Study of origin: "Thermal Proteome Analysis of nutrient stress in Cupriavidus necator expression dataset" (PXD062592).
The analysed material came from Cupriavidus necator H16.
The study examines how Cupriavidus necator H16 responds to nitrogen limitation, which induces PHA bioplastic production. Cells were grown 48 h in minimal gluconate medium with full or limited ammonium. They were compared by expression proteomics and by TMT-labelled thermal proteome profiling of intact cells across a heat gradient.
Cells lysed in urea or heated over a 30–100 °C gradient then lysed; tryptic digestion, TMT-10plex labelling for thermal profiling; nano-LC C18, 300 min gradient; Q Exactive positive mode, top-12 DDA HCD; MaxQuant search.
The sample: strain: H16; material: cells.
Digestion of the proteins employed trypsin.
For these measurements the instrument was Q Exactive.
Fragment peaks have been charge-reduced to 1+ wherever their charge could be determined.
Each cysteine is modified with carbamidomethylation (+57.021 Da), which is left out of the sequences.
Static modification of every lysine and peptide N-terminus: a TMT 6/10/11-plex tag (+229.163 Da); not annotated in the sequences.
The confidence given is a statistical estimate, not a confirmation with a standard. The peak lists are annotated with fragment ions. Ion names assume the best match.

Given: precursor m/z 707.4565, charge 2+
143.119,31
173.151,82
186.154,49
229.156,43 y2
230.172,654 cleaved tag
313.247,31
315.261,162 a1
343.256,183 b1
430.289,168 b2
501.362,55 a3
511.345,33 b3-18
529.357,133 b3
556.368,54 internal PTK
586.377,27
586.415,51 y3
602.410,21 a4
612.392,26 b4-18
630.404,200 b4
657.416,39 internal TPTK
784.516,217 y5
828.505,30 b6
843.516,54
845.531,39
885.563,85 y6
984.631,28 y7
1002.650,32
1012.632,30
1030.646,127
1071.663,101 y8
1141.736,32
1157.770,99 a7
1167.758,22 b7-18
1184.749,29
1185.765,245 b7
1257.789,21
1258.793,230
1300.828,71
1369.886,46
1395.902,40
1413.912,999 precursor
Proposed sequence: ISVTPTKPL
P(correct): 99%
Mods: only the fixed ones; Molecular formula: C60[13C]8H118N12[15N]2O17; Share of listed intensity explained: 79%; From protein: Malic enzyme (NAD-binding) (maeA, Q0K6Z3); Residues: 37-45; Cleavage: one end was not made by the enzyme; Order not shown by the fragments: P5-T6, P8-L9